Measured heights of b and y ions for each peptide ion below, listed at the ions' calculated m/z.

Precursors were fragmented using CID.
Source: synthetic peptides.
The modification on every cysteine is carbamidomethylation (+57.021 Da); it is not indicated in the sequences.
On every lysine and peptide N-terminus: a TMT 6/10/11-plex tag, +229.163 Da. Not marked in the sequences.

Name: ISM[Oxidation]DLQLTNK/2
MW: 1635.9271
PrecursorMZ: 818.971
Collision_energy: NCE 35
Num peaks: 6
343.254 25 b_1
591.366 50 y_3
692.349 75 b_4
704.450 50 y_4
945.593 100 y_6
1294.687 25 y_9

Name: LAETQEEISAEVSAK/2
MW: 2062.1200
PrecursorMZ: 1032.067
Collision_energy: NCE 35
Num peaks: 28
343.254 22 b_1
376.276 30 y_1
414.291 22 b_2
447.313 22 y_2
534.345 60 y_3
543.334 53 b_3
633.413 48 y_4
644.382 24 b_4
646.351 1 y_10++
762.456 30 y_5
772.440 35 b_5
833.493 36 y_6
901.483 69 b_6
920.525 100 y_7
1033.609 1 y_8
1143.609 75 b_8
1162.652 40 y_9
1230.641 25 b_9
1291.694 34 y_10
1301.679 13 b_10
1419.753 17 y_11
1430.721 46 b_11
1520.801 37 y_12
1529.790 32 b_12
1616.822 11 b_13
1649.843 16 y_13
1687.859 4 b_14
1720.880 24 y_14

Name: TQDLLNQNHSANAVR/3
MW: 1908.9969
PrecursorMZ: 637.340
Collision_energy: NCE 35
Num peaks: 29
274.187 3 y_2
331.218 4 b_1
345.224 7 y_3
377.701 18 y_7++
434.723 8 y_8++
459.267 18 y_4
498.752 4 y_9++
530.305 52 y_5
555.774 16 y_10++
574.303 100 b_3
612.316 7 y_11++
617.337 99 y_6
647.341 15 b_9++
668.858 50 y_12++
687.387 66 b_4
690.857 24 b_10++
726.376 10 b_11++
754.395 53 y_7
783.397 19 b_12++
790.400 3 y_14++
800.472 60 b_5
818.916 42 b_13++
868.438 70 y_8
914.514 30 b_6
996.497 8 y_9
1042.573 14 b_7
1110.540 9 y_10
1156.616 20 b_8
1223.624 1 y_11

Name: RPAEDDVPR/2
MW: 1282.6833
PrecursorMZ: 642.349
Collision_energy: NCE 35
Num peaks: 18
272.172 12 y_2
301.151 1 y_5++
371.240 82 y_3
386.271 23 b_1
399.719 4 b_5++
457.232 5 b_6++
486.267 76 y_4
506.767 1 b_7++
554.361 5 b_3
555.293 5 b_8++
601.294 25 y_5
683.404 24 b_4
730.337 1 y_6
798.431 90 b_5
898.427 29 y_8
913.458 100 b_6
1012.526 10 b_7
1109.579 2 b_8

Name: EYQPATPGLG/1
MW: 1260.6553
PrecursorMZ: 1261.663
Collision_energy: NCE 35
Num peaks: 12
359.213 2 b_1
522.276 12 b_2
612.335 5 y_7
650.335 64 b_3
740.394 2 y_8
747.387 6 b_4
818.425 33 b_5
903.457 2 y_9
919.472 100 b_6
1016.525 3 b_7
1073.547 8 b_8
1186.631 36 b_9

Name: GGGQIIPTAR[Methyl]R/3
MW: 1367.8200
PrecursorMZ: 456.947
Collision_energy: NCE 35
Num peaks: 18
175.119 10 y_1
287.192 1 b_1
307.690 64 y_5++
344.213 2 b_2
345.236 2 y_2
364.232 10 y_6++
401.235 3 b_3
416.273 3 y_3
420.774 3 y_7++
513.314 1 y_9++
517.320 5 y_4
529.293 65 b_4
541.825 3 y_10++
597.861 34 b_10++
614.373 100 y_5
642.377 95 b_5
727.457 4 y_6
755.461 26 b_6